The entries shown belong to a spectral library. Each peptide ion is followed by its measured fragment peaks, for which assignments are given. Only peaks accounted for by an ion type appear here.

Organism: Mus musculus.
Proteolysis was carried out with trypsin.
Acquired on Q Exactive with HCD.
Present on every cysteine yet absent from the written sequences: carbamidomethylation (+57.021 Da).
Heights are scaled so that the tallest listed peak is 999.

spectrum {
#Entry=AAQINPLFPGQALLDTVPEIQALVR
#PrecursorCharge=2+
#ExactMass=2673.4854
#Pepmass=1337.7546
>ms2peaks
m/z:211.144 rel_int:16 annotation:internal-PL
m/z:271.140 rel_int:97 annotation:b3
m/z:325.187 rel_int:35 annotation:internal-INP
m/z:356.193 rel_int:23 annotation:internal-QIN
m/z:358.214 rel_int:23 annotation:internal-PLF
m/z:384.225 rel_int:38 annotation:b4
m/z:453.243 rel_int:23 annotation:internal-QINP
m/z:458.312 rel_int:23 annotation:y4
m/z:481.238 rel_int:37 annotation:b5-17
m/z:498.268 rel_int:72 annotation:b5
m/z:578.295 rel_int:27 annotation:b6-17
m/z:580.348 rel_int:18 annotation:internal-PGQALL
m/z:586.370 rel_int:49 annotation:y5
m/z:595.322 rel_int:38 annotation:b6
m/z:691.380 rel_int:57 annotation:b7-17
m/z:699.453 rel_int:29 annotation:y6
m/z:708.406 rel_int:57 annotation:b7
m/z:827.479 rel_int:30 annotation:a8
m/z:838.448 rel_int:97 annotation:b8-17
m/z:855.474 rel_int:238 annotation:b8
m/z:910.519 rel_int:91 annotation:y17^2+
m/z:925.548 rel_int:359 annotation:y8
m/z:984.053 rel_int:53 annotation:y18^2+
m/z:1024.619 rel_int:42 annotation:y9
m/z:1089.123 rel_int:112 annotation:y20^2+
m/z:1125.665 rel_int:103 annotation:y10
m/z:1137.609 rel_int:16 annotation:b11
m/z:1208.648 rel_int:15 annotation:b12
m/z:1240.692 rel_int:94 annotation:y11
m/z:1353.778 rel_int:75 annotation:y12
m/z:1466.863 rel_int:74 annotation:y13
m/z:1537.895 rel_int:79 annotation:y14
m/z:1665.972 rel_int:17 annotation:y15
m/z:1722.983 rel_int:40 annotation:y16
m/z:1820.033 rel_int:999 annotation:y17
m/z:1967.114 rel_int:123 annotation:y18
m/z:2177.242 rel_int:130 annotation:y20
m/z:2291.294 rel_int:35 annotation:y21
}
Probability correct: 99%

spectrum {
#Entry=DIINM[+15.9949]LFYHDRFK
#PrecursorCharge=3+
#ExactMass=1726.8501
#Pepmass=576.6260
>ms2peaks
m/z:120.081 rel_int:577 annotation:imm. F
m/z:129.103 rel_int:191 annotation:y1-18
m/z:130.087 rel_int:55 annotation:y1-17
m/z:136.076 rel_int:107 annotation:imm. Y
m/z:147.113 rel_int:102 annotation:y1
m/z:201.124 rel_int:999 annotation:a2
m/z:229.116 rel_int:170 annotation:b2
m/z:375.170 rel_int:66 annotation:internal-INM[+15.9949]
m/z:450.283 rel_int:61 annotation:y3
m/z:685.324 rel_int:72 annotation:y10-17^2+
m/z:702.369 rel_int:107 annotation:y5
m/z:718.379 rel_int:231 annotation:y11-64^2+
m/z:750.377 rel_int:297 annotation:y11^2+
m/z:865.432 rel_int:139 annotation:y6
m/z:1012.502 rel_int:146 annotation:y7
m/z:1125.579 rel_int:54 annotation:y8
}
Probability correct: 99%

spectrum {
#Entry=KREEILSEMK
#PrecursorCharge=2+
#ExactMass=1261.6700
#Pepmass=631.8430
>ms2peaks
m/z:104.054 rel_int:219 annotation:imm. M
m/z:129.103 rel_int:842 annotation:y1-18
m/z:130.087 rel_int:366 annotation:y1-17
m/z:147.113 rel_int:800 annotation:y1
m/z:260.143 rel_int:60 annotation:y2-18
m/z:278.154 rel_int:999 annotation:y2
m/z:493.273 rel_int:275 annotation:b8^2+
m/z:494.231 rel_int:209 annotation:y4
m/z:543.289 rel_int:141 annotation:b4
m/z:558.792 rel_int:232 annotation:b9^2+
m/z:567.797 rel_int:153 annotation:y9^2+
m/z:622.837 rel_int:382 annotation:p-18^2+
m/z:656.374 rel_int:156 annotation:b5
m/z:720.406 rel_int:56 annotation:y6
m/z:769.462 rel_int:243 annotation:b6
m/z:985.533 rel_int:985 annotation:b8
m/z:1116.589 rel_int:361 annotation:b9
m/z:1117.573 rel_int:199 annotation:y9-17
m/z:1134.577 rel_int:74 annotation:y9
}
Probability correct: 99%

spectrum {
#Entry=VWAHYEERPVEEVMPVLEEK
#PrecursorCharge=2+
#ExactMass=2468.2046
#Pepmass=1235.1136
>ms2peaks
m/z:276.156 rel_int:138 annotation:y2
m/z:387.187 rel_int:128 annotation:y3-18
m/z:405.199 rel_int:124 annotation:y3
m/z:518.285 rel_int:337 annotation:y4
m/z:714.406 rel_int:775 annotation:y6
m/z:763.353 rel_int:305 annotation:b12^2+
m/z:812.896 rel_int:174 annotation:b13^2+
m/z:845.452 rel_int:186 annotation:y7
m/z:878.410 rel_int:344 annotation:b14^2+
m/z:926.946 rel_int:100 annotation:b15^2+
m/z:976.485 rel_int:159 annotation:b16^2+
m/z:1033.026 rel_int:93 annotation:b17^2+
m/z:1048.510 rel_int:103 annotation:y17-17^2+
m/z:1057.015 rel_int:364 annotation:y17^2+
m/z:1071.506 rel_int:158 annotation:b8
m/z:1073.538 rel_int:103 annotation:y9
m/z:1092.540 rel_int:280 annotation:y18^2+
m/z:1097.535 rel_int:298 annotation:b18^2+
m/z:1162.065 rel_int:382 annotation:b19^2+
m/z:1226.099 rel_int:325 annotation:p-18^2+
m/z:1525.714 rel_int:137 annotation:b12
m/z:1624.756 rel_int:181 annotation:b13
m/z:1727.836 rel_int:133 annotation:a14
m/z:1755.815 rel_int:999 annotation:b14
m/z:1951.951 rel_int:131 annotation:b16
m/z:1952.951 rel_int:175 annotation:b16 isotope
}
Probability correct: 99%